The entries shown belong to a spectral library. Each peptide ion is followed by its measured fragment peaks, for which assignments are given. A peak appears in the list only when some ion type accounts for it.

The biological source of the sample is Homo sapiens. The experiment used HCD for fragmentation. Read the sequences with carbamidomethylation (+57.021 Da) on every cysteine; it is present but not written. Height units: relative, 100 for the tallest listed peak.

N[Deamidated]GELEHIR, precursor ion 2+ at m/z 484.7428
110.072: 19% "H immonium"
145.061: 8% "a2"
173.056: 24% "b2"
175.119: 50% "y1"
284.089: 21% "b3-H2O"
288.201: 13% "y2"
302.097: 85% "b3"
389.717: 20% "y6-H2O++"
415.186: 14% "b4"
425.264: 72% "y3"
427.230: 22% "y7++"
475.737: 19% "p-H2O++"
554.307: 100% "y4"
667.393: 61% "y5"
681.280: 14% "b6"
Estimated probability: 99%

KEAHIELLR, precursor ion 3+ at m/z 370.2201
110.071: 36% "H immonium"
112.087: 1% "R-NH3 immonium"
158.092: 5% "y1-NH3"
175.119: 30% "y1"
181.108: 7% "int. AH-CO"
209.104: 10% "int. AH"
215.139: 6% "int. IE-CO"
223.155: 6% "int. HI-CO"
225.110: 11% "b4-NH3++"
233.624: 5% "b4++"
241.117: 3% "b2-NH3"
243.133: 8% "int. IE"
251.149: 5% "int. HI"
271.176: 10% "y2-NH3"
281.651: 1% "b5-NH3++"
288.202: 15% "y2"
311.169: 1% "b3-H2O"
312.155: 7% "b3-NH3"
320.135: 15% "int. EAH-H2O"
322.213: 1% "y5++"
338.145: 15% "int. EAH"
346.173: 4% "b6-NH3++"
356.218: 1% "int. IEL"
364.544: 35% "p-NH3+++"
384.258: 3% "y3-NH3"
390.739: 30% "y6++"
401.286: 44% "y3"
426.258: 10% "y7++"
438.245: 4% "a4"
448.229: 4% "b4-H2O"
449.213: 33% "b4-NH3"
451.227: 4% "int. EAHI"
466.241: 31% "b4"
481.774: 26% "y8-H2O++"
490.779: 16% "y8++"
512.319: 15% "y4-H2O"
530.329: 100% "y4"
643.413: 51% "y5"
691.338: 2% "b6-NH3"
780.474: 6% "y6"
Estimated probability: 99%

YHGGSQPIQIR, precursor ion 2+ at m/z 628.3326
110.072: 5% "H immonium"
175.120: 5% "y1"
273.135: 10% "a2"
288.203: 2% "y2"
301.130: 80% "b2"
358.151: 7% "b3"
415.174: 1% "b4"
416.260: 3% "y3"
502.208: 4% "b5"
546.801: 32% "y10++"
612.255: 3% "b6-H2O"
619.327: 19% "p-H2O++"
626.401: 17% "y5"
630.263: 8% "b6"
754.457: 5% "y6"
840.401: 2% "b8"
841.496: 2% "y7"
898.511: 11% "y8"
955.535: 100% "y9"
968.462: 2% "b9"
1081.548: 1% "b10"
Estimated probability: 99%